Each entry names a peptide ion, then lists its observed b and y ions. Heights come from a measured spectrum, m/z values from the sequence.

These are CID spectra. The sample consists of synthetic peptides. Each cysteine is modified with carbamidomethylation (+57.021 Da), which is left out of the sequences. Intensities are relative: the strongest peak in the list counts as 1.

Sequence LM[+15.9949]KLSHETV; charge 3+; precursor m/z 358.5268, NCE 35
```text
110.071; 0.003 H immonium
118.086; 0.105 y1
195.114; 0.009 b3 2+
219.134; 0.106 y2
243.121; 0.009 y4 2+
251.657; 0.009 b4 2+
261.127; 0.092 b2
295.173; 0.006 b5 2+
343.179; 0.808 y6 2+
348.177; 0.022 y3
363.702; 0.031 b6 2+
389.222; 0.015 b3
407.227; 0.095 y7 2+
428.223; 0.139 b7 2+
478.747; 1.000 b8 2+
480.745; 0.302 y8 2+
485.235; 0.004 y4
502.306; 0.005 b4
572.267; 0.010 y5
589.338; 0.003 b5
685.352; 0.005 y6
726.397; 0.007 b6
855.439; 0.001 b7
```

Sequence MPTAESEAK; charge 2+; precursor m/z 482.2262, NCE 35
```text
147.113; 0.010 y1
217.616; 0.002 y4 2+
218.150; 0.169 y2
229.101; 0.103 b2
282.137; 0.004 y5 2+
317.656; 0.010 y6 2+
330.148; 0.055 b3
347.193; 0.006 y3
368.180; 0.076 y7 2+
401.185; 0.024 b4
416.706; 1.000 y8 2+
434.225; 0.065 y4
530.228; 0.030 b5
563.267; 0.174 y5
617.260; 0.006 b6
634.304; 0.174 y6
735.352; 0.418 y7
746.303; 0.180 b7
817.340; 0.021 b8
832.405; 0.585 y8
```

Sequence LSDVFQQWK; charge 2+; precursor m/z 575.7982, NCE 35
```text
201.123; 0.088 b2
295.158; 0.001 y4 2+
316.150; 0.212 b3
333.192; 0.139 y2
368.692; 0.029 y5 2+
415.219; 0.188 b4
418.227; 0.007 y6 2+
461.251; 0.158 y3
475.740; 0.057 y7 2+
519.256; 0.050 y8 2+
562.287; 0.125 b5
589.309; 0.228 y4
690.346; 0.080 b6
736.378; 1.000 y5
818.404; 0.087 b7
835.446; 0.186 y6
950.473; 0.495 y7
1004.484; 0.137 b8
1037.505; 0.135 y8
```

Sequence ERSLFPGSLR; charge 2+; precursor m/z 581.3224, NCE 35
```text
175.119; 0.035 y1
265.158; 0.003 y5 2+
286.151; 0.052 b2
288.203; 0.012 y2
317.171; 0.001 b5 2+
365.698; 0.001 b6 2+
373.183; 0.032 b3
375.235; 0.006 y3
394.208; 0.001 b7 2+
395.235; 0.004 y7 2+
432.257; 0.022 y4
437.725; 0.017 b8 2+
486.267; 0.026 b4
494.267; 0.015 b9 2+
516.801; 1.000 y9 2+
529.309; 0.305 y5
633.336; 0.148 b5
676.378; 0.101 y6
730.388; 0.007 b6
787.410; 0.021 b7
789.462; 0.111 y7
874.442; 0.052 b8
876.494; 0.243 y8
987.526; 0.114 b9
1032.595; 0.015 y9
```

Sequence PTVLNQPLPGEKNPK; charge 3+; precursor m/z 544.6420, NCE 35
```text
199.108; 0.061 b2
244.166; 0.021 y2
298.176; 0.035 b3
336.687; 0.001 y6 2+
358.208; 0.013 y3
385.214; 0.266 y7 2+
411.260; 0.076 b4
486.303; 0.022 y4
490.282; 0.195 y9 2+
525.303; 0.053 b5
554.311; 0.004 y10 2+
611.333; 0.196 y11 2+
615.346; 0.011 y5
637.859; 0.002 b12 2+
653.362; 0.531 b6
667.875; 0.317 y12 2+
672.367; 0.037 y6
694.880; 0.007 b13 2+
717.409; 0.670 y13 2+
743.407; 0.002 b14 2+
750.414; 0.019 b7
767.933; 0.268 y14 2+
769.420; 1.000 y7
863.499; 0.082 b8
882.504; 0.010 y8
960.551; 0.001 b9
979.557; 0.040 y9
1017.573; 0.002 b10
1107.616; 0.001 y10
1146.615; 0.009 b11
```

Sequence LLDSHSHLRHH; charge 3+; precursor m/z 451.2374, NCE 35
```text
147.071; 0.001 y2 2+
156.077; 0.034 y1
225.122; 0.004 y3 2+
227.175; 0.057 b2
281.664; 0.006 y4 2+
293.136; 0.003 y2
327.166; 0.002 b6 2+
342.202; 0.024 b3
350.194; 0.011 y5 2+
393.710; 0.026 y6 2+
395.696; 0.020 b7 2+
429.234; 0.026 b4
462.239; 0.030 y7 2+
505.755; 0.172 y8 2+
530.288; 0.007 b9 2+
562.321; 0.015 y4
563.268; 1.000 y9 2+
566.293; 0.013 b5
598.818; 0.166 b10 2+
619.810; 0.257 y10 2+
653.325; 0.004 b6
699.380; 0.005 y5
786.412; 0.005 y6
790.384; 0.002 b7
923.471; 0.001 y7
1059.569; 0.003 b9
```

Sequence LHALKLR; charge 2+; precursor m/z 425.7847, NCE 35
```text
175.119; 0.070 y1
218.139; 0.008 b4 2+
251.150; 0.574 b2
265.195; 0.001 y4 2+
282.187; 0.024 b5 2+
288.203; 0.050 y2
300.713; 0.010 y5 2+
322.187; 0.136 b3
369.243; 0.725 y6 2+
416.298; 0.920 y3
435.271; 0.033 b4
529.382; 0.234 y4
563.366; 0.033 b5
600.419; 1.000 y5
676.450; 0.046 b6
737.478; 0.032 y6
```

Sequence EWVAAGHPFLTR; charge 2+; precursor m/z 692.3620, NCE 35
```text
276.167; 0.037 y2
316.129; 0.126 b2
376.180; 0.007 b7 2+
385.719; 0.031 y6 2+
389.251; 0.049 y3
414.230; 0.028 y7 2+
415.198; 0.106 b3
449.748; 0.076 y8 2+
485.267; 0.270 y9 2+
486.235; 0.081 b4
498.240; 0.011 b9 2+
534.801; 0.468 y10 2+
536.319; 0.052 y4
554.782; 0.013 b10 2+
557.272; 0.106 b5
605.306; 0.013 b11 2+
614.293; 0.077 b6
627.841; 0.121 y11 2+
633.372; 1.000 y5
751.352; 0.358 b7
770.431; 0.328 y6
827.452; 0.977 y7
848.405; 0.016 b8
898.489; 0.584 y8
969.526; 0.706 y9
995.473; 0.038 b9
1068.595; 0.209 y10
1108.557; 0.043 b10
1209.605; 0.033 b11
1254.674; 0.001 y11
```

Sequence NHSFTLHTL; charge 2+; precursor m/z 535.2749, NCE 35
```text
233.150; 0.118 y2
242.150; 0.010 y4 2+
252.109; 0.385 b2
294.132; 0.008 b5 2+
339.141; 0.076 b3
370.208; 0.080 y3
409.724; 0.012 y7 2+
419.204; 0.357 b7 2+
469.728; 1.000 b8 2+
478.253; 0.291 y8 2+
483.293; 0.085 y4
486.210; 0.042 b4
584.340; 0.037 y5
587.257; 0.048 b5
700.341; 0.091 b6
731.409; 0.138 y6
818.441; 0.384 y7
837.400; 0.110 b7
938.448; 0.020 b8
955.500; 0.003 y8
```

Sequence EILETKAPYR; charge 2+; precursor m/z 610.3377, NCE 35
```text
175.119; 0.021 y1
243.134; 0.243 b2
317.687; 0.008 y5 2+
338.182; 0.144 y2
356.218; 0.064 b3
368.211; 0.130 y6 2+
393.224; 0.004 b7 2+
432.732; 0.074 y7 2+
435.235; 0.615 y3
485.261; 0.107 b4
489.274; 0.942 y8 2+
506.272; 1.000 y4
523.282; 0.005 b9 2+
545.816; 0.289 y9 2+
586.308; 0.095 b5
634.367; 0.420 y5
714.403; 0.081 b6
735.415; 0.820 y6
785.440; 0.193 b7
864.457; 0.467 y7
882.493; 0.007 b8
977.541; 0.278 y8
1045.556; 0.038 b9
1090.625; 0.002 y9
```